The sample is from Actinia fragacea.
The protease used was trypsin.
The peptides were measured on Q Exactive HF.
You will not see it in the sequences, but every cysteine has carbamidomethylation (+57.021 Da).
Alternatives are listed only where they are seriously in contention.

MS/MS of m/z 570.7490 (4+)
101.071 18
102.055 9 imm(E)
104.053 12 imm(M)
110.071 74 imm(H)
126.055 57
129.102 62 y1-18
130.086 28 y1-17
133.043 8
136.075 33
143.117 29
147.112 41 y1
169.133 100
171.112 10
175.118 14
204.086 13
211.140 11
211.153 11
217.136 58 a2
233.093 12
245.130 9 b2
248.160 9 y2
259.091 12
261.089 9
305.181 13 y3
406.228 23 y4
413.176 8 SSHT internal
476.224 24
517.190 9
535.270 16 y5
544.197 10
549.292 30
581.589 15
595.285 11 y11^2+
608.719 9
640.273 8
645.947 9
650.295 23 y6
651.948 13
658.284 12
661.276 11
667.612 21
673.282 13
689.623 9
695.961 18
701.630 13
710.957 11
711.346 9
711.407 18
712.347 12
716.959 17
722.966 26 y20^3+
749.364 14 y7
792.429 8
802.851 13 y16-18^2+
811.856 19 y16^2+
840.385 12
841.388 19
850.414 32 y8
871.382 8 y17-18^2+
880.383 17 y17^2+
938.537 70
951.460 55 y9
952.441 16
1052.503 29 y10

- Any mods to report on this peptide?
  Yes, the peptide has oxidation on M4.

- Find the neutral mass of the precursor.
  2278.967 Da [(m/z − 1.00728) × 4].

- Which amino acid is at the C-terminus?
  The residue is lysine (K).

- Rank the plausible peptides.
  LMEM(ox)HGDSSSHTTTVDETGTK
Probability correct: 0.95

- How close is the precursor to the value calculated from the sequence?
  theoretical_mz=570.7493; error=-0.6 ppm.